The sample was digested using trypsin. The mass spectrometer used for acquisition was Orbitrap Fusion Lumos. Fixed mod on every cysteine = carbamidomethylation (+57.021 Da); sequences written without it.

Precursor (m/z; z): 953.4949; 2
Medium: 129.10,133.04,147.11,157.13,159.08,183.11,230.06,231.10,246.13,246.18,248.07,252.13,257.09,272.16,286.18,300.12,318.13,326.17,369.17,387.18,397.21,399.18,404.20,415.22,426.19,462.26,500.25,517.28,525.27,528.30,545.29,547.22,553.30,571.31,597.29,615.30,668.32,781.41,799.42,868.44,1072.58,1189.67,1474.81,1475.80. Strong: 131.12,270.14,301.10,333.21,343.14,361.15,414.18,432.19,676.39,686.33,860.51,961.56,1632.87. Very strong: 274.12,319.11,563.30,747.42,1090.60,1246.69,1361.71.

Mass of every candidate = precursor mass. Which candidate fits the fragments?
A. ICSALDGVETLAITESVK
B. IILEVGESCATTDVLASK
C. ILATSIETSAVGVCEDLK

Answer: A (ICSALDGVETLAITESVK).

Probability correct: 0.99
Annotated peaks: 129.10 [y1-H2O] | 133.04 [C(cam) immonium] | 147.11 [y1] | 159.08 [int SA] | 230.06 [int CS-H2O] | 231.10 [int ET] | 246.13 [a2] | 246.18 [y2] | 248.07 [int CS] | 272.16 [int SAL] | 274.12 [b2] | 286.18 [int TLA] | 300.12 [int TES-H2O] | 301.10 [int CSA-H2O] | 318.13 [int TES] | 319.11 [int CSA] | 333.21 [y3] | 343.14 [b3-H2O] | 361.15 [b3] | 404.20 [a4] | 414.18 [b4-H2O] | 415.22 [int ETLA] | 432.19 [b4] | 462.26 [y4] | 545.29 [y5-H2O] | 563.30 [y5] | 676.39 [y6] | 747.42 [y7] | 860.51 [y8] | 961.56 [y9] | 1072.58 [y10-H2O] | 1090.60 [y10] | 1189.67 [y11] | 1246.69 [y12] | 1361.71 [y13] | 1474.81 [y14] | 1632.87 [y16]